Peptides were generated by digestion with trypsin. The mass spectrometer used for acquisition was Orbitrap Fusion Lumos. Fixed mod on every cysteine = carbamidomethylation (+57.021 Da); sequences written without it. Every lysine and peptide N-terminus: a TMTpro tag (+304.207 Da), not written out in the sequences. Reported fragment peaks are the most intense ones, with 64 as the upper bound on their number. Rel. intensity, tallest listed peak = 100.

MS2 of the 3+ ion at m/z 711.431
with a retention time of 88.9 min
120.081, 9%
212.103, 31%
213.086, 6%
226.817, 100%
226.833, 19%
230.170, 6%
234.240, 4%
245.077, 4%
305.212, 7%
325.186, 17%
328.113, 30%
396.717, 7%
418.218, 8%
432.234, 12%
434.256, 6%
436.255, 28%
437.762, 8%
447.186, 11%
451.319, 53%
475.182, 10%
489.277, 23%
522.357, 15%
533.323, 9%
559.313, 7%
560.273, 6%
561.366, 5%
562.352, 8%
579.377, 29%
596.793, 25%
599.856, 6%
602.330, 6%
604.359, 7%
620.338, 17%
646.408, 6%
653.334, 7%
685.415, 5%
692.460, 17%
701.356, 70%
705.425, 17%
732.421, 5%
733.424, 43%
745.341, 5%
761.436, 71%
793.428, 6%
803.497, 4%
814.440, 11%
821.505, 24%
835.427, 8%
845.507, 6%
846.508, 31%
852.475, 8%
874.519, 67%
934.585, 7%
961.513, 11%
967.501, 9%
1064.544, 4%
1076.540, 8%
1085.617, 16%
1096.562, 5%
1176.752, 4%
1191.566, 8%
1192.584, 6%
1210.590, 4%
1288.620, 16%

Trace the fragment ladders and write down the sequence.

The 3+ precursor at m/z 711.431 corresponds to a neutral mass of 2131.271 Da.

Series: y; read from: C-terminus; start: water plus a proton (19.018):
y1 451.319: +432.301 = K(+304.21)
y2 579.377: +128.058 = Q
y3 692.460: +113.083 = L/I
y4 821.505: +129.045 = E
y5 934.585: +113.080 = L/I
Subtracting the last y ion from MH+: 1197.69 = unidentified residues

b ladder as read from the N-terminus, with a proton (1.007) as the base:
b1 434.256: +433.249 = maybe E, after taking off the terminal +304.21
b2 533.323: +99.067 = V
b3 646.408: +113.085 = L/I
b4 761.436: +115.028 = D
b5 874.519: +113.083 = L/I
b7 1085.617: +211.098 = tentatively N + P, order unknown

Between the cleavages of b 1085.617 and y 934.585, by the precursor mass: 113.08 = L/I

These singly charged ions give only part of the sequence: [433.249 Da]VLDL[211.098 Da]LLELQK. Read L as L or I.

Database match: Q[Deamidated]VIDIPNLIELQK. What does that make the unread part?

Gap 433.249 -> [TMTpro]-Q[Deamidated] (433.250)
Gap 211.098 -> PN (211.096)
The whole peptide comes to 2131.275 Da, against 2131.271 measured.

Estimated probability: 99%
Fragment annotation:
- 305.212: intact tag
- 325.186: int(IPN)
- 434.256: b1
- 451.319: y1
- 533.323: b2
- 561.366: y2-H2O
- 562.352: y2-NH3
- 579.377: y2
- 646.408: b3
- 692.460: y3
- 705.425: precursor-H2O^3+
- 761.436: b4
- 803.497: y4-H2O
- 821.505: y4
- 874.519: b5
- 934.585: y5
- 1085.617: b7